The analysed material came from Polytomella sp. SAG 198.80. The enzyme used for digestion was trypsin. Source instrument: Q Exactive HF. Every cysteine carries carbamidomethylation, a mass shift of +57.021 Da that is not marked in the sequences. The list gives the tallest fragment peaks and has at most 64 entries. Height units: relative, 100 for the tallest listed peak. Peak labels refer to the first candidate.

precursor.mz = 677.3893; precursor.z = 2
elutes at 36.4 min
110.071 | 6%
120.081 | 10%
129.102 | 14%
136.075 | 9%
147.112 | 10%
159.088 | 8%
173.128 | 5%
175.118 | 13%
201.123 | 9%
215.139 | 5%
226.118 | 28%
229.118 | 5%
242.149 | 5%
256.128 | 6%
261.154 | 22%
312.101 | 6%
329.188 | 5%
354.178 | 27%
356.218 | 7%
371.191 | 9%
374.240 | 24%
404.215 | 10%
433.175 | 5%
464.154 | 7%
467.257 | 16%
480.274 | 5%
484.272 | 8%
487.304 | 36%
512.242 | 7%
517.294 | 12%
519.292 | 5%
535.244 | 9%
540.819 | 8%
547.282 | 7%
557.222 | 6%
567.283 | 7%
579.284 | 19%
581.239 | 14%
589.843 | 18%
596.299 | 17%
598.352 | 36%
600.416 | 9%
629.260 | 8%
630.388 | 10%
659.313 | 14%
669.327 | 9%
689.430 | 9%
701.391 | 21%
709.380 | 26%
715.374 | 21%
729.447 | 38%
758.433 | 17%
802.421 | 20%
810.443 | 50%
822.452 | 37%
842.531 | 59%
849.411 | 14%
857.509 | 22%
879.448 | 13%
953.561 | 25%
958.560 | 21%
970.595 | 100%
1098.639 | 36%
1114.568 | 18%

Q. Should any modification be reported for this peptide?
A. No.

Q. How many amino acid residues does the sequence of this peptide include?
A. 12 residues in total.

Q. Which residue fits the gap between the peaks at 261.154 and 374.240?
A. Gap of 113.086 observed, consistent with residue mass 113.084 for leucine or isoleucine (L/I).

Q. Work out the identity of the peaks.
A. y1 at 147.112, y2 at 261.154, y3 at 374.240, y5 at 600.416, y6 at 729.447, y7 at 842.531, y8 at 970.595, y9 at 1098.639, y10++ at 598.352, b3 at 256.128, b5 at 512.242, y1-H2O at 129.102, y6-H2O++ at 356.218, y8-NH3 at 953.561, y9-H2O++ at 540.819, y10-NH3++ at 589.843, internal PQQ at 354.178, internal QLE at 371.191, internal PQQL at 467.257, internal QLEL at 484.272, internal PQQLE at 596.299, internal PQQLEL at 709.380

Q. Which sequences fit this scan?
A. ASPQQLELLLNK, probability 0.99

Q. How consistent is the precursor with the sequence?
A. The theoretical value, m/z 677.3905, yields a relative error of -1.7 ppm.